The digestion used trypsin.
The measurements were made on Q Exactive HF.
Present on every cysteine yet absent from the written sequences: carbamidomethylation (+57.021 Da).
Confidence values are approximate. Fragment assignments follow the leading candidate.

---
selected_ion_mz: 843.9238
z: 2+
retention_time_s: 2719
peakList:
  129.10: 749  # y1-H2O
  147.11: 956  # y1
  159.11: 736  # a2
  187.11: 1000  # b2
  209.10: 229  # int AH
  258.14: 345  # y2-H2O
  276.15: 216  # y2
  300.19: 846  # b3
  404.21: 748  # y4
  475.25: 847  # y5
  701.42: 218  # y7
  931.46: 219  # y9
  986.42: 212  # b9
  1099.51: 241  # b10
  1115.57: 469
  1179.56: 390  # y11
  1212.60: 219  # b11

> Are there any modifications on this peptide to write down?
Modified: yes (oxidation on M7).

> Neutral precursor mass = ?
It comes to 1685.833 Da, via (m/z − 1.00728) × 2.

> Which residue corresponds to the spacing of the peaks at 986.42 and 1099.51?
The gap is 113.09, which matches leucine or isoleucine (L/I), residue mass 113.08.

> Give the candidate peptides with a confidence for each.
SVIAHTM[+15.9949]DDLLAGAEK
P(correct): 0.99
Other candidates: none in contention

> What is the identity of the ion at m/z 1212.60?
The peak at m/z 1212.60 is the ion b11, which here means the first 11 residues (SVIAHTMDDLL), charge 1+.

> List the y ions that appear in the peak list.
y1, y2, y4, y5, y7, y9 and y11.

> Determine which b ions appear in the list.
b2, b3, b9, b10 and b11.